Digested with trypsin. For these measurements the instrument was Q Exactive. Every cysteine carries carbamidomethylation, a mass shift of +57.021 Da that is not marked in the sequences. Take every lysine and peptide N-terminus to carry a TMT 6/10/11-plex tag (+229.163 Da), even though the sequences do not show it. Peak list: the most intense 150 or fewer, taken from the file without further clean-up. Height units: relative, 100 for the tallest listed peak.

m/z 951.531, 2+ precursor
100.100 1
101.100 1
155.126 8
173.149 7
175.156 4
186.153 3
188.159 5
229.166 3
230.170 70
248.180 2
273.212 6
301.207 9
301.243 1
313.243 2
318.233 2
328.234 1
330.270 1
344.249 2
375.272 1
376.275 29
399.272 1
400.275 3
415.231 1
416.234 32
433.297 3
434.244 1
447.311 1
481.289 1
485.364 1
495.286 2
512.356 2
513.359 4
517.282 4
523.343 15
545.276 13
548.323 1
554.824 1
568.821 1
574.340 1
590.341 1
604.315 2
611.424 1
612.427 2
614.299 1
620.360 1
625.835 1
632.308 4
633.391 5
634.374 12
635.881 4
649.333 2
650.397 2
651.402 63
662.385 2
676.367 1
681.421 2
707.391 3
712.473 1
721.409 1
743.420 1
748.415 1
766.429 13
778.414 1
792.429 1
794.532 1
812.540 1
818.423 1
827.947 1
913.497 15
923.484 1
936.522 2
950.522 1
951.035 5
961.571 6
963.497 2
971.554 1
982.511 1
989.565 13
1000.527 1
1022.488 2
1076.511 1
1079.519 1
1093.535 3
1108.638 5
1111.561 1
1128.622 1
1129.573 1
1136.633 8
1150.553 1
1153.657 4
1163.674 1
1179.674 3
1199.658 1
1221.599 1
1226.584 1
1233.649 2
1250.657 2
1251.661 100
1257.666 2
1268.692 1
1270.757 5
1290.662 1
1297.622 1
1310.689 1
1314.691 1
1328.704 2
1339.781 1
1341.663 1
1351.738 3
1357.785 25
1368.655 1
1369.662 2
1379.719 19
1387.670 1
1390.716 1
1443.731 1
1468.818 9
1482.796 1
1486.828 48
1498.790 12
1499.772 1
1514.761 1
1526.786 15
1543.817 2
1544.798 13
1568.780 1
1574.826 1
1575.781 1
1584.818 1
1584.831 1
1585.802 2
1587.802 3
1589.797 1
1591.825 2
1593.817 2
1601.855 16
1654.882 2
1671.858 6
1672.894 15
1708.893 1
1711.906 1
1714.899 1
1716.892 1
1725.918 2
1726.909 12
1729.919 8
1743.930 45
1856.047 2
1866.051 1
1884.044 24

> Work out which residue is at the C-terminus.
Residue: lysine (K).

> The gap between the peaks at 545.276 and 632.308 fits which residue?
Between the peaks lies a gap of 87.032, matching serine (S), for which the residue mass is 87.032.

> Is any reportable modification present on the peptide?
No, none to report.

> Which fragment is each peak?
y1 +K at 376.275; y2 +F at 523.343; y3 +Q at 651.402; y4 +D at 766.429; y5 +F at 913.497; y6 +K at 1270.757; y6^2+ at 635.881; y7 +S at 1357.785; y8 +E at 1486.828; y9 +D at 1601.855; b1 +A at 301.207; b2 +D at 416.234; b3 +E at 545.276; b4 +S at 632.308; b5 +K at 989.565; b5^2+ at 495.286; b6 +F at 1136.633; b6^2+ at 568.821; b7 +D at 1251.661; b8 +Q at 1379.719; b9 +F at 1526.786; y3-H2O at 633.391; y3-NH3 at 634.374; y4-H2O at 748.415; y7-H2O at 1339.781; y8-H2O at 1468.818; y9-NH3 at 1584.818; y9-H2O^2+ at 792.429; b4-H2O at 614.299; b5-H2O at 971.554; b7-H2O at 1233.649; a1 at 273.212; a3 at 517.282; a4 at 604.315; a5 at 961.571; a6 at 1108.638; a9 at 1498.790; internal ESK at 574.340; internal KFD at 620.360; internal SKFD at 707.391; internal ESKF at 721.409; intact tag at 230.170

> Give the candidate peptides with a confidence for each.
ADESKFDQFK, almost certain, 99%

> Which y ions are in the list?
y1, y2, y3, y4, y5, y6, y7, y8 and y9.

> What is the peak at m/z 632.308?
You are looking at b4 at m/z 632.308, which corresponds to the first 4 residues (ADES), charge 1+.